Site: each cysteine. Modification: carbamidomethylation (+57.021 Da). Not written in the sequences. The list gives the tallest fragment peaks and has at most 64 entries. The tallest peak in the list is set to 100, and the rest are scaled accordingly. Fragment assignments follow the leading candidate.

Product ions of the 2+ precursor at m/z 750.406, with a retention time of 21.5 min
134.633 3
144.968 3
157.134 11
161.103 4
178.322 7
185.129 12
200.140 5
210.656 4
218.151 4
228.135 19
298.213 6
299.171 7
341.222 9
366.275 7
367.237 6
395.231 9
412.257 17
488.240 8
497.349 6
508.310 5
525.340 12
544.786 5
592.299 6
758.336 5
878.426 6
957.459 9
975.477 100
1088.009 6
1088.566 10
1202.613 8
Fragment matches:
| m/z | ion |
|---|---|
| 218.151 | y2 +AK |
| 592.299 | y6 |
| 878.426 | y9 +GTQ |
| 975.477 | y10 +P |
| 488.240 | y10(2+) |
| 1088.566 | y11 +L |
| 544.786 | y11(2+) |
| 1202.613 | y12 +N |
| 185.129 | b2 +AL |
| 298.213 | b3 +L |
| 412.257 | b4 +N |
| 525.340 | b5 +L |
| 200.140 | y2-H2O |
| 957.459 | y10-H2O |
| 395.231 | b4-NH3 |
| 508.310 | b5-NH3 |
| 157.134 | a2 |
| 497.349 | a5 |
| 228.135 | internal-LN |
| 341.222 | internal-LLN |
Rank 1: ALLNLPGTQTSGEAK 0.99
Formula: C64H110N18O23
Matched intensity: 84%
Backbone bonds with an ion: 7 of 14
Source protein: Target of EGR1 protein 1 (TOE1, Q96GM8)
Location: 348-362
Species: Homo sapiens
Measured neutral mass: 1498.797 Da
Order taken from the database: A1-L2, G7-Q9, T10-E13, A14-K15

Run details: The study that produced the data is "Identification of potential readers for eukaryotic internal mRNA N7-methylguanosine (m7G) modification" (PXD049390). The sample comes from Homo sapiens. Sample conditions: strain: HepG2; material: cell lysate; extract: biotinylated RNA probe streptavidin pull-down; fraction: gel band 05. enzyme=trypsin. Instrument = Orbitrap Fusion Lumos.